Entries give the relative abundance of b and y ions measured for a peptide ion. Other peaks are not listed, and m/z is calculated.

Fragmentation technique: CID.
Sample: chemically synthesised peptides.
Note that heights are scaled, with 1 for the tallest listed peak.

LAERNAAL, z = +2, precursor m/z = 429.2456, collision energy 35
{132.102, 0.190}[y1] {185.128, 0.150}[b2] {203.139, 0.150}[y2] {274.176, 0.010}[y3] {292.661, 0.010}[b5 2+] {314.171, 0.070}[b3]
{328.180, 0.120}[b6 2+] {337.185, 0.020}[y6 2+] {363.698, 0.960}[b7 2+] {372.704, 0.240}[y7 2+] {388.219, 0.020}[y4] {470.272, 0.050}[b4]
{544.320, 0.070}[y5] {584.315, 0.040}[b5] {655.352, 0.360}[b6] {673.363, 0.370}[y6] {726.389, 1.000}[b7] {744.400, 0.090}[y7]

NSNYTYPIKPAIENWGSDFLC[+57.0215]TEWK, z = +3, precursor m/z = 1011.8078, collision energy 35
{333.192, 0.030}[y2] {462.235, 0.030}[y3] {479.188, 0.060}[b4] {563.282, 0.100}[y4] {580.236, 0.030}[b5] {621.777, 0.030}[y10 2+]
{681.856, 0.020}[b12 2+] {714.816, 0.060}[y11 2+] {723.313, 0.180}[y5] {743.299, 0.110}[b6] {746.378, 0.030}[b13 2+] {771.838, 0.060}[y12 2+]
{803.399, 0.030}[b14 2+] {836.397, 0.160}[y6] {840.352, 0.020}[b7] {892.901, 0.020}[y14 2+] {896.439, 0.230}[b15 2+] {924.949, 0.060}[b16 2+]
{953.436, 0.050}[b8] {968.465, 0.100}[b17 2+] {976.946, 0.170}[y16 2+] {983.466, 0.110}[y7] {1025.979, 0.010}[b18 2+] {1040.994, 0.170}[y17 2+]
{1081.531, 0.040}[b9] {1097.536, 0.040}[y18 2+] {1098.492, 0.110}[y8] {1099.513, 0.130}[b19 2+] {1146.062, 1.000}[y19 2+] {1156.055, 0.050}[b20 2+]
{1185.525, 0.140}[y9] {1227.594, 0.410}[y20 2+] {1236.070, 0.020}[b21 2+] {1242.546, 0.420}[y10] {1249.621, 0.020}[b11] {1278.117, 0.410}[y21 2+]
{1286.594, 0.010}[b22 2+] {1351.116, 0.060}[b23 2+] {1359.649, 0.180}[y22 2+] {1362.705, 0.050}[b12] {1416.671, 0.060}[y23 2+] {1428.625, 0.060}[y11]
{1444.155, 0.060}[b24 2+] {1491.748, 0.040}[b13] {1542.668, 0.030}[y12] {1605.791, 0.030}[b14] {1671.711, 0.030}[y13]

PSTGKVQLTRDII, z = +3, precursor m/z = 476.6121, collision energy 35
{185.092, 0.079}[b2] {245.186, 0.022}[y2] {286.140, 0.022}[b3] {343.161, 0.022}[b4] {360.213, 0.022}[y3] {406.237, 0.022}[b8 2+]
{429.756, 0.011}[y7 2+] {516.314, 0.034}[y4] {534.812, 0.034}[b10 2+] {570.325, 0.022}[b6] {571.848, 0.169}[y10 2+] {592.325, 0.112}[b11 2+]
{617.362, 0.169}[y5] {622.372, 0.719}[y11 2+] {648.867, 0.191}[b12 2+] {665.888, 1.000}[y12 2+] {730.446, 0.180}[y6] {858.504, 0.101}[y7]
{957.573, 0.079}[y8]

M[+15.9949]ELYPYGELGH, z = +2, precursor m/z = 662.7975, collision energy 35
{213.098, 0.020}[y2] {277.085, 0.180}[b2] {326.182, 0.110}[y3] {390.169, 0.550}[b3] {468.217, 0.050}[y8 2+] {524.759, 0.040}[y9 2+]
{650.285, 0.030}[b5] {675.310, 0.060}[y6] {935.426, 1.000}[y8] {1048.510, 0.110}[y9]